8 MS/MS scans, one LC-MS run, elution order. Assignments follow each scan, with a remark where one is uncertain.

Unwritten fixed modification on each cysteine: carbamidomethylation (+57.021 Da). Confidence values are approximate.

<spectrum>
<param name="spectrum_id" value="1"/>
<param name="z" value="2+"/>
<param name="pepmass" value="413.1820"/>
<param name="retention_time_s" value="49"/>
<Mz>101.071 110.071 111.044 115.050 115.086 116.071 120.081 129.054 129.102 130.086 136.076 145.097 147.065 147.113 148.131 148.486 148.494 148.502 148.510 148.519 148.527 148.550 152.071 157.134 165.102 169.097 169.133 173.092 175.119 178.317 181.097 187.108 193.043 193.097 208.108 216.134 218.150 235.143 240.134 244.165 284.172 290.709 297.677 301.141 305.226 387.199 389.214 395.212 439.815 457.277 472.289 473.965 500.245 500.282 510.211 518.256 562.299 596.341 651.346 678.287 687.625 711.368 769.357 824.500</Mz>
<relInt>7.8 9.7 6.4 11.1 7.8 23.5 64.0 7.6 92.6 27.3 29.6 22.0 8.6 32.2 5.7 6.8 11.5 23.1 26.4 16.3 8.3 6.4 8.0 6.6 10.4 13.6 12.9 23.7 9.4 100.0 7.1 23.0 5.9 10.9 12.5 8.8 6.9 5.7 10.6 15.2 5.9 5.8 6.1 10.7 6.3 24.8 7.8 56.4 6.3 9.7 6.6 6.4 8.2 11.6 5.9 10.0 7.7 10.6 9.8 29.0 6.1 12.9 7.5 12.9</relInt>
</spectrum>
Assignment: FCENGAK (prob. 85%) / another sequence or form (prob. 15%)
Explained peaks:
y1: 147.11
y2: 218.15
y4: 389.21
y5: 518.26
y6: 678.29
y1-H2O: 129.10
y1-NH3: 130.09
y5-H2O: 500.25
Imm-F: 120.08

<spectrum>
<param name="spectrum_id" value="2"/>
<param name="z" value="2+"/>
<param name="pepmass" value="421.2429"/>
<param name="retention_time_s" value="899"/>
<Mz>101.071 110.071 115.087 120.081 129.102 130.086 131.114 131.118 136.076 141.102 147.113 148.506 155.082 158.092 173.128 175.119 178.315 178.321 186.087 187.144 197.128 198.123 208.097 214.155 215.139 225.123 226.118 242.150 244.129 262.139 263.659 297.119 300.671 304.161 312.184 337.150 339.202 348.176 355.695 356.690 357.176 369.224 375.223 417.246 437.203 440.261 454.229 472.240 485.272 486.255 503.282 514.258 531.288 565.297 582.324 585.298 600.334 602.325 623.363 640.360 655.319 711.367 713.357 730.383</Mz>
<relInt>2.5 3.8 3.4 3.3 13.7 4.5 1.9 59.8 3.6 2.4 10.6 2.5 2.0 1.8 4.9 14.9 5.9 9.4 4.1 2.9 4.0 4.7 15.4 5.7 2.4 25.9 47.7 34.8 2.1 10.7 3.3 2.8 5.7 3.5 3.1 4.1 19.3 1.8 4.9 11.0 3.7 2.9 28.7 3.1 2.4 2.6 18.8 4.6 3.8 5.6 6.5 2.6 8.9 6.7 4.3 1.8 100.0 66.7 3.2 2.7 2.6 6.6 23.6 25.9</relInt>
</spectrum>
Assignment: LQPQIDK (prob. 65%) / LQPQLDK (prob. 20%) / another sequence or form (prob. 15%)
Explained peaks (best match):
y1: 147.11
y2: 262.14
y3: 375.22
y4: 503.28
y5: 600.33
y5++: 300.67
b2: 242.15
b3: 339.20
y1-H2O: 129.10
y1-NH3: 130.09
y2-H2O: 244.13
y4-H2O: 485.27
y4-NH3: 486.26
y5-H2O: 582.32
y6-NH3: 711.37
y6-H2O++: 355.70
b2-NH3: 225.12
a2: 214.16
internal QID: 357.18
internal PQID: 454.23
Imm-Q: 101.07

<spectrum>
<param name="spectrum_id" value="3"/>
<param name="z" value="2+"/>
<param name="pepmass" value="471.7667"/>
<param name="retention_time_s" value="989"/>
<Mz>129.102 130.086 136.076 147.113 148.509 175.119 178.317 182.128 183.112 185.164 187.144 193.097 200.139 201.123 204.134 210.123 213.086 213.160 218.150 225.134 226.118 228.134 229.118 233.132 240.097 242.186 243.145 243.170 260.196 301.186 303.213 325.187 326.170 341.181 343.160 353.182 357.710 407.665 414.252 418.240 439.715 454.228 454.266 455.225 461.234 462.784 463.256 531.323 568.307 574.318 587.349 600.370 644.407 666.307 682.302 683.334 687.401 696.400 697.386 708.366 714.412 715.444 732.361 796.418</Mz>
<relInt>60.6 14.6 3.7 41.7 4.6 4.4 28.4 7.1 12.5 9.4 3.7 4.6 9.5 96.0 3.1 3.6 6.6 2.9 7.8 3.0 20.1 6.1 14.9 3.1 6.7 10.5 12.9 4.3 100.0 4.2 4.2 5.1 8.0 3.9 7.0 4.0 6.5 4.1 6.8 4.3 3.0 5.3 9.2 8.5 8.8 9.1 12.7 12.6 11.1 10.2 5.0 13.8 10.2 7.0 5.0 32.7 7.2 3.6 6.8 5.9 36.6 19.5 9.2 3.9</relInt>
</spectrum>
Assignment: DLNKPDLK (prob. 90%)
Explained peaks:
y1: 147.11
y2: 260.20
y5: 600.37
y6: 714.41
y6++: 357.71
y7++: 414.25
b2: 229.12
b3: 343.16
b5: 568.31
b6: 683.33
b7: 796.42
y1-H2O: 129.10
y1-NH3: 130.09
y2-H2O: 242.19
y2-NH3: 243.17
y4-H2O: 454.27
y6-H2O: 696.40
y6-NH3: 697.39
b4-NH3: 454.23
b6-NH3: 666.31
a2: 201.12
parent-NH3++: 463.26
internal LN-CO: 200.14
internal PD: 213.09
internal LN: 228.13
internal NK: 243.15
internal PDL: 326.17
internal KPD: 341.18
internal NKPD: 455.23

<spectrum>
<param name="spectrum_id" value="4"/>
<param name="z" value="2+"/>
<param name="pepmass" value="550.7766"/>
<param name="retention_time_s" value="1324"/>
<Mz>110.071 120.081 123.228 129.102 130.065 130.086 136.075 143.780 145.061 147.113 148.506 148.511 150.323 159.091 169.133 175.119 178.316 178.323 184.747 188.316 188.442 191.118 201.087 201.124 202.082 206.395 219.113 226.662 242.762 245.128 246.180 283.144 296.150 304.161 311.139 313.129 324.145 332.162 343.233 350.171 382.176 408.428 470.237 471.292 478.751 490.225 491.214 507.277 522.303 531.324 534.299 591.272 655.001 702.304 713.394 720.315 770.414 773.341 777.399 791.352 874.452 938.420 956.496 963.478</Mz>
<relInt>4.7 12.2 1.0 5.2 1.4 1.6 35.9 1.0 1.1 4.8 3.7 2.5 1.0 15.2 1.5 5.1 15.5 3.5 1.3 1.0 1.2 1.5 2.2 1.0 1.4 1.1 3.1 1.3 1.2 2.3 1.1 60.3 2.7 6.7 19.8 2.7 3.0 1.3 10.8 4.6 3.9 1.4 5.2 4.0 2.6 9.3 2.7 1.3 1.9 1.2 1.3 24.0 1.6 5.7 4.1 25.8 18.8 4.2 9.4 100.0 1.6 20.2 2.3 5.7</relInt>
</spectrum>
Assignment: GSWGNQGAPVK (prob. 90%)
Explained peaks:
y1: 147.11
y2: 246.18
y3: 343.23
y5: 471.29
y7: 713.39
y8: 770.41
y9: 956.50
y9++: 478.75
b2: 145.06
y1-H2O: 129.10
y1-NH3: 130.09
y9-NH3++: 470.24
b3-H2O: 313.13
Imm-W: 159.09
Likely co-fragmented peptide: YFAETGEER/2 at m/z 551.25, with y1 175.12, y2 304.16, b2 311.14, b3 382.18, y4 490.23, y5 591.27, y6 720.32, y7 791.35, y8 938.42

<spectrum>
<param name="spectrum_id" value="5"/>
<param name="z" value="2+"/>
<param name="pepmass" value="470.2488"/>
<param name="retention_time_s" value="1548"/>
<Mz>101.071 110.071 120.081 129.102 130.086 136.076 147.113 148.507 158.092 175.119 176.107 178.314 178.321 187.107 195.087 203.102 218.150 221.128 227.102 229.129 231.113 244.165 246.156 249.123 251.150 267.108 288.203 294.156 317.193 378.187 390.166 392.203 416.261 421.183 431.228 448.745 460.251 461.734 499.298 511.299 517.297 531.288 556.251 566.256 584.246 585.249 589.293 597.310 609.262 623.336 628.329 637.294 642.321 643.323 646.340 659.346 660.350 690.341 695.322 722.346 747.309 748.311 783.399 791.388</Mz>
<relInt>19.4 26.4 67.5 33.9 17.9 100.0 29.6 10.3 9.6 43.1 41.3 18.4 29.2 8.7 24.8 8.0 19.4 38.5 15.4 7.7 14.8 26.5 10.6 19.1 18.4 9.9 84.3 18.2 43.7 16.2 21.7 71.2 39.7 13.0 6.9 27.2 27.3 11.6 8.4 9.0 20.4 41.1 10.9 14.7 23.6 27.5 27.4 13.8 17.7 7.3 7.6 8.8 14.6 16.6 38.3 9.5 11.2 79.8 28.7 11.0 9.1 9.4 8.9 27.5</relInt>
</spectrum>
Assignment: not identified
Several fragments fit a peptide of similar m/z: GHPEYYQDVAAR/3 at m/z 469.22, with y1 175.12, b2 195.09, y2 246.16, y3 317.19, y4 416.26, b4 421.18, y5 531.29, b5 584.25, y6 659.35, b6 747.31

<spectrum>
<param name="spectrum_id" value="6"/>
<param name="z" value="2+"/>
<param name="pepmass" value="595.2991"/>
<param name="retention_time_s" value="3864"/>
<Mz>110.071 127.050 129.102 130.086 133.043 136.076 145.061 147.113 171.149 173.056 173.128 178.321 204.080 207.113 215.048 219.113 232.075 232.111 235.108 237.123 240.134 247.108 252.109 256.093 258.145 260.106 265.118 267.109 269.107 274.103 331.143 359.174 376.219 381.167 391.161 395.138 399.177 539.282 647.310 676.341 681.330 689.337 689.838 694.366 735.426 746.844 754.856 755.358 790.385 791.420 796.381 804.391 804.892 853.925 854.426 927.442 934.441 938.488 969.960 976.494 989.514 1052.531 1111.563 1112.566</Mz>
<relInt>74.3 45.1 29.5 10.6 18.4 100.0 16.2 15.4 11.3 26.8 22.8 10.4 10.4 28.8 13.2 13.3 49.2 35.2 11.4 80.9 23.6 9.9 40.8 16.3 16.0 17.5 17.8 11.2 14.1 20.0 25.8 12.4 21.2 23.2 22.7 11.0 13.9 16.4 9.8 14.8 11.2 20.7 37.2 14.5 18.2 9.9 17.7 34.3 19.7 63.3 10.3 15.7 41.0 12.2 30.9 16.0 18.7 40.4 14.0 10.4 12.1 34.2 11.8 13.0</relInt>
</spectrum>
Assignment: HNFPPFAGFR (prob. 80%) / another sequence or form (prob. 20%)
Explained peaks:
y6: 694.37
y7: 791.42
y8: 938.49
y9: 1052.53
b2: 252.11
b3: 399.18
b3-H2O: 381.17
internal NFP: 359.17
Imm-H: 110.07
Likely co-fragmented peptide: GDVFTCSVMHEALHNHYTQK/4 at m/z 594.27, with y1 147.11, b2 173.06, y3 376.22, y4 539.28, y5 676.34, y6 790.39, y7 927.44, y9 1111.56

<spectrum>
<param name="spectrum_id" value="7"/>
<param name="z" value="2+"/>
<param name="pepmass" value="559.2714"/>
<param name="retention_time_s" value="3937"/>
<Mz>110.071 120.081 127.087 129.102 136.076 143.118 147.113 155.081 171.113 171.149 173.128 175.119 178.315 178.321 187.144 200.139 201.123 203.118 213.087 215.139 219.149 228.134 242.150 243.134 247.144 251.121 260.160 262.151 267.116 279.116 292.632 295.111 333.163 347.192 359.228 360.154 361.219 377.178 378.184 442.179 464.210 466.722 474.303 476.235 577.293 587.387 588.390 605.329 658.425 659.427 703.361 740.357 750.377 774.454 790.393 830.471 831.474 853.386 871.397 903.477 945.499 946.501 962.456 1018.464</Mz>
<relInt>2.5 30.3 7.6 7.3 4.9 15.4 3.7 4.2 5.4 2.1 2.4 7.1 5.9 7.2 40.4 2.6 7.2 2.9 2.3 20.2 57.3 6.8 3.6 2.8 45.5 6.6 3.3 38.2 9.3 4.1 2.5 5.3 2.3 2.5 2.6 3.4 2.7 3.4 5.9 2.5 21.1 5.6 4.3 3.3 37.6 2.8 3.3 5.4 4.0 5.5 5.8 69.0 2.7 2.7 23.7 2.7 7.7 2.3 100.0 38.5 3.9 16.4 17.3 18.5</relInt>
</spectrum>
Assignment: unassigned

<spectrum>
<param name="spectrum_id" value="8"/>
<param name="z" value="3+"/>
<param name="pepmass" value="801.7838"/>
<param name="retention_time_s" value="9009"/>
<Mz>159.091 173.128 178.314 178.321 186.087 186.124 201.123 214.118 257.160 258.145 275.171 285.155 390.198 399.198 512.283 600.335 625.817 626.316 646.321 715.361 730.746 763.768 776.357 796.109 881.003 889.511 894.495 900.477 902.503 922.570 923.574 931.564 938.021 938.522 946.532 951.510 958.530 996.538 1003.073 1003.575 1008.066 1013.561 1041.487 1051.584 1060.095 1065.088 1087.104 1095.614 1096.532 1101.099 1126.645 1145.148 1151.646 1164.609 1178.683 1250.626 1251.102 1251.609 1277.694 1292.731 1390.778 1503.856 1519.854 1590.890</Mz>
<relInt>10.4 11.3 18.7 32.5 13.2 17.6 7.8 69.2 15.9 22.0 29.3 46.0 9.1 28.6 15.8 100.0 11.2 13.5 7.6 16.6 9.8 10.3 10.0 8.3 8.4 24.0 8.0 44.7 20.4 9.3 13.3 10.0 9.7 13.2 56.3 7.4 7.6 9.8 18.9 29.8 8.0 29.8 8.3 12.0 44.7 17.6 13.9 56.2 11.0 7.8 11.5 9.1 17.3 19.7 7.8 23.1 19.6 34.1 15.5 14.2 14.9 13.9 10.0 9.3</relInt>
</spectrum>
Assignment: no peptide assigned

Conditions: Digestion protease: trypsin. Fragment ions were generated by HCD.